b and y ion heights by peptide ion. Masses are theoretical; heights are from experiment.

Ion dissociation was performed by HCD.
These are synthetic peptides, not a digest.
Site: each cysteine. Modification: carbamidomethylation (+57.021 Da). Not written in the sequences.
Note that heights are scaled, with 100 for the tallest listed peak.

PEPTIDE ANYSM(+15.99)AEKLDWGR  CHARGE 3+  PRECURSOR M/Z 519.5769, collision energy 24
175.119	4	y1
186.087	29	b2
232.140	2	y2
349.151	4	b3
387.716	4	y6^2
418.220	14	y3
452.238	2	y7^2
487.756	9	y8^2
533.247	9	y4
561.274	20	y9^2
604.790	52	y10^2
646.331	5	y5
686.322	100	y11^2
691.806	4	b12^2
743.343	18	y12^2
774.426	2	y6

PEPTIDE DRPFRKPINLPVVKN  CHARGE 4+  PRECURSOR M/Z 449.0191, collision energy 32
133.061	13	y1
261.156	37	y2
272.135	7	b2
278.676	43	y5^2
336.682	7	b5^2
360.224	36	y3
375.549	6	b9^3
400.730	7	b6^2
413.244	9	b10^3
445.595	3	b11^3
459.293	16	y4
505.798	33	b8^2
556.345	66	y5
562.820	100	b9^2
619.362	20	b10^2
667.888	3	b11^2
669.429	2	y6
672.358	1	b5
717.422	7	b12^2
766.957	3	b13^2

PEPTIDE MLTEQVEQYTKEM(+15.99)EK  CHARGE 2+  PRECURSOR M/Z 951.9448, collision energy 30
147.113	15	y1
245.132	54	b2
276.155	10	y2
346.180	53	b3
423.191	34	y3
475.222	9	b4
552.233	30	y4
603.281	29	b5
680.328	23	y5
702.349	39	b6
714.837	10	y11^2
779.359	30	y12^2
781.376	36	y6
814.371	9	b13^2
829.883	72	y13^2
944.439	52	y7
1072.498	32	y8
1201.541	100	y9
1300.609	52	y10
1428.667	14	y11
1557.710	10	y12

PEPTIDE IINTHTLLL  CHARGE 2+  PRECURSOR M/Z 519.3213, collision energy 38
132.102	48	y1
227.175	28	b2
245.186	31	y2
290.166	6	b5^2
340.690	11	b6^2
341.218	3	b3
442.266	6	b4
579.325	15	b5
596.377	12	y5
680.373	100	b6
697.424	2	y6
793.457	38	b7
811.467	9	y7
906.541	8	b8
924.551	5	y8

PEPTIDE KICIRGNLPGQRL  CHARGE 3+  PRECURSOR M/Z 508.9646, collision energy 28
132.102	2	y1
242.186	4	b2
285.672	11	y5^2
336.205	1	b5^2
416.262	1	y3
421.737	2	b7^2
473.283	4	y4
478.279	12	b8^2
505.796	4	y9^2
526.805	1	b9^2
562.338	8	y10^2
570.336	24	y5
619.345	1	b11^2
642.354	100	y11^2
683.420	1	y6
698.896	83	y12^2
842.466	1	b7
854.484	1	y8
955.551	2	b8

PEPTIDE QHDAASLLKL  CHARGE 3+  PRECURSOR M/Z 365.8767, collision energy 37
132.102	29	y1
191.079	5	b3^2
260.197	100	y2
266.125	30	b2
373.281	25	y3
381.152	48	b3
452.189	26	b4
523.226	6	b5

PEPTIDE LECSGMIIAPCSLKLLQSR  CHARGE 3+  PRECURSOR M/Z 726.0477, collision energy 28
175.119	7	y1
243.134	52	b2
403.165	22	b3
490.197	3	b4
503.294	5	y4
601.340	86	y10^2
616.378	11	y5
636.858	74	y11^2
678.259	5	b6
693.400	100	y12^2
744.473	6	y6
749.942	86	y13^2
791.343	14	b7
815.463	22	y14^2
843.973	63	y15^2
887.489	60	y16^2
967.505	86	y17^2
975.464	7	b9
1032.026	7	y18^2
1201.672	47	y10
1272.709	26	y11

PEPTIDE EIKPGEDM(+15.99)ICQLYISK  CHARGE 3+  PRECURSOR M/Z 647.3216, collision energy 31
147.113	19	y1
234.145	80	y2
243.134	6	b2
347.229	39	y3
371.229	1	b3
456.236	14	y7^2
458.708	2	b8^2
510.292	45	y4
512.778	4	y8^2
595.265	4	b10^2
623.376	35	y5
654.346	2	b6
751.435	25	y6
769.373	16	b7
785.368	12	y13^2
849.415	16	y14^2
911.466	100	y7
916.408	22	b8
1024.550	23	y8
1029.492	6	b9
1189.523	2	b10